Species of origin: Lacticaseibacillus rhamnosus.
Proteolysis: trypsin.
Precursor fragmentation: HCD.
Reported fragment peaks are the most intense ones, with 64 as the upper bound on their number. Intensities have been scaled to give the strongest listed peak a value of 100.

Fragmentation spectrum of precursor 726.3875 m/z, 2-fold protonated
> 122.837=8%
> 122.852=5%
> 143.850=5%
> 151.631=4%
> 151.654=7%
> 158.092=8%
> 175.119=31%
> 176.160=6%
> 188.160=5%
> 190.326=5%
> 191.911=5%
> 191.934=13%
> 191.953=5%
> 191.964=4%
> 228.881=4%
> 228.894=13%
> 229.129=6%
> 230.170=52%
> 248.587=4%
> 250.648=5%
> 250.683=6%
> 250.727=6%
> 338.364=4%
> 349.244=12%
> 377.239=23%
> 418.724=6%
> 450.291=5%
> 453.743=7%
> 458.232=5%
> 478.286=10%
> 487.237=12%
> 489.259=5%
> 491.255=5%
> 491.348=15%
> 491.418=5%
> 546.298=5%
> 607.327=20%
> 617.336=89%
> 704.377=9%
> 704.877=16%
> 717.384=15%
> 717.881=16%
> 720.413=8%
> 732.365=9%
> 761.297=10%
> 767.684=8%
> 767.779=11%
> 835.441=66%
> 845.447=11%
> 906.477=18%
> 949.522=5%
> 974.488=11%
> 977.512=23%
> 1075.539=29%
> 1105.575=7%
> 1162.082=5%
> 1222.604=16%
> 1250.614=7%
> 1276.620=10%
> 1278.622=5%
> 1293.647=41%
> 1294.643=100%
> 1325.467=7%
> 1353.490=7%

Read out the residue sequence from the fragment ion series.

The precursor has m/z 726.3875 and charge 2+, which gives a neutral mass of 1450.760 Da.

y ladder as read from the C-terminus, with water plus a proton (19.018) as the base:
y1 175.119: +156.101 = R
y(n) 546.298: +371.179 = a gap (residues unknown)
y(n) 617.336: +71.038 = A
y(n) 732.365: +115.029 = D
y(n) 845.447: +113.082 = L/I
y(n) 974.488: +129.041 = E
y(n) 1075.539: +101.051 = T
What remains between the final y ion and the whole peptide (MH+)? 376.23 = F with the terminal +229.16

b series read N-terminus first; origin at a proton (1.007):
b1 377.239: +376.232 = F with the terminal +229.16
b2 478.286: +101.047 = T
b3 607.327: +129.041 = E
b4 720.413: +113.086 = L/I
b5 835.441: +115.028 = D
b6 906.477: +71.036 = A
b7 977.512: +71.035 = A
b8 1105.575: +128.063 = Q
Step from the last b ion to MH+ less water: 328.18 = a gap (residues unknown)

From b 1105.575, y 175.119 and the neutral mass: 172.08 = a gap that could be A + T

These singly charged ions give only part of the sequence: [+229.1629]-FTELDAAQ(172.08 Da)R. L stands for leucine or isoleucine, which have the same mass.

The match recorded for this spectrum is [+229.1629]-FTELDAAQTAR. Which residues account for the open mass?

Gap 172.08 -> TA (172.085)
Calculated mass 1450.762 Da; observed 1450.760 Da.

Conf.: 99%
Assignments: 175.119 = y1, 546.298 = y5, 617.336 = y6, 732.365 = y7, 845.447 = y8, 974.488 = y9, 1075.539 = y10, 377.239 = b1, 478.286 = b2, 607.327 = b3, 720.413 = b4, 835.441 = b5, 906.477 = b6, 977.512 = b7, 1105.575 = b8, 158.092 = y1-NH3, 229.129 = y2-NH3, 458.232 = y4-NH3, 349.244 = a1, 450.291 = a2, 949.522 = a7, 717.384 = p-H2O++, 717.881 = p-NH3++, 230.170 = whole tag